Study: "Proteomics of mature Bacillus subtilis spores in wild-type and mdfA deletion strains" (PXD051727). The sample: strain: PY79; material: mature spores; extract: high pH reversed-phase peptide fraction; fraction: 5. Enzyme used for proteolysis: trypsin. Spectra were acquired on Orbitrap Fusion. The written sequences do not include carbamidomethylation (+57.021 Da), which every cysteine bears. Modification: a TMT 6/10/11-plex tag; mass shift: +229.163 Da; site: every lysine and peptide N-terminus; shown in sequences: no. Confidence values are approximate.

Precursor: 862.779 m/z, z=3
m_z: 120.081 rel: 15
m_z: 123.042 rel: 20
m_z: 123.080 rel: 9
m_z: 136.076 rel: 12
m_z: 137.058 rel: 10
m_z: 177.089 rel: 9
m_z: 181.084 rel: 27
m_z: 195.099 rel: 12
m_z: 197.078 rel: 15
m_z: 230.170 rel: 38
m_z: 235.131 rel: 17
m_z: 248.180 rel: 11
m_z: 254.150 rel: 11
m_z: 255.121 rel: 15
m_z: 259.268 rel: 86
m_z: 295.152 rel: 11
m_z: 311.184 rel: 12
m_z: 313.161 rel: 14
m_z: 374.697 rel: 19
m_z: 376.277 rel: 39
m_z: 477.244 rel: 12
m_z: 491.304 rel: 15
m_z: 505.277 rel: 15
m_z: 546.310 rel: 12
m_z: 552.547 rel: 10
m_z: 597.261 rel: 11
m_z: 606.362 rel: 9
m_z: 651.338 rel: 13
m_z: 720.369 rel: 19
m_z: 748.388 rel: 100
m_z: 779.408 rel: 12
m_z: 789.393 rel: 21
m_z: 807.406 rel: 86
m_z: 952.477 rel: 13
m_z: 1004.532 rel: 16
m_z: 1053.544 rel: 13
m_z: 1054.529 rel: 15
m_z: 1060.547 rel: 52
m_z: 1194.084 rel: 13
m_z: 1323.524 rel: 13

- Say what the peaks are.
  376.277 = y1, 491.304 = y2, 651.338 = y3, 748.388 = y4, 374.697 = y4^2, 952.477 = y6, 546.310 = b3, 720.369 = b5, 807.406 = b6, 1060.547 = b9, 789.393 = b6-18, 779.408 = a6, 254.150 = int(PVG), 120.081 = immonium F, 230.170 = whole tag

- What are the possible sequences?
  TTNSSSPVGLSSSVTGFPCDK
Confidence: almost certain, 99%
Next best: none close

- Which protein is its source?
  Extracellular metalloprotease (mpr, P39790), residues 216 to 236.

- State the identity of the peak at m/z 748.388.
  m/z 748.388: y4, the last 4 residues (PCDK), charge 1+.